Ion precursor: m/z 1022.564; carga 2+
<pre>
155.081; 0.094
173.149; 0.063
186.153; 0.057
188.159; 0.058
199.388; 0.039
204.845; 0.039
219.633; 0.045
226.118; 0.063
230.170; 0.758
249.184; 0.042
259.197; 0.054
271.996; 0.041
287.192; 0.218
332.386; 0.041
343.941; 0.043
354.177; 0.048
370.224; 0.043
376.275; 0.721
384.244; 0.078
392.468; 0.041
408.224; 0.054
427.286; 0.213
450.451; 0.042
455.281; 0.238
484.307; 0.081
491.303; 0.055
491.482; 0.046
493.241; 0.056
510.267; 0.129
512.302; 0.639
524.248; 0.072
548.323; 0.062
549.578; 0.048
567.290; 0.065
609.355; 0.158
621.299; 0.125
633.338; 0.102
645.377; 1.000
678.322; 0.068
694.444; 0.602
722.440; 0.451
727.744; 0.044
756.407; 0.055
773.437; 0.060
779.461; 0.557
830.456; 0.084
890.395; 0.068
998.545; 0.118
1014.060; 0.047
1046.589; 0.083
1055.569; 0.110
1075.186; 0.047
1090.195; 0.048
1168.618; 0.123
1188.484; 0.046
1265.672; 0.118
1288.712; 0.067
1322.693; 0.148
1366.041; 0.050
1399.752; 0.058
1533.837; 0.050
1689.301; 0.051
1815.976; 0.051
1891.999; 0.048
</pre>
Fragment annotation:
645.377: y4
230.170: tag ion
376.275: y1
512.302: b4
694.444: a6
779.461: b7
722.440: b6
455.281: b3
287.192: b1
427.286: a3
609.355: b5
1322.693: y12
1168.618: y10
1265.672: y11
998.545: y8
1055.569: y9
633.338: y11²⁺
155.081: internal GP
830.456: y6
1046.589: b10
484.307: a4
384.244: b2
524.248: internal P[Oxidation]GPAGQ
226.118: internal QP
548.323: y3
773.437: y5
1399.752: b14
493.241: internal PP[Oxidation]GPAG
756.407: y5-NH3
491.303: y2
259.197: a1
354.177: internal PAGQ
1014.060: p-NH3²⁺
Best hit: [TMT6plex]-GPAGPIGPP[Oxidation]GPAGQPGDK[TMT6plex]
Confidence in the match: 75%
Could also be: n/a
Observed mass: 2043.113 Da

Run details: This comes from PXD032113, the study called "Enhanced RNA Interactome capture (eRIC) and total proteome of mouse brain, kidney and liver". Sampled organism(s): Mus musculus. Sample details: strain: C57BL/6J; genotype: wild type. The protease here was trypsin. Tandem mass spectra were obtained on Orbitrap Fusion Lumos.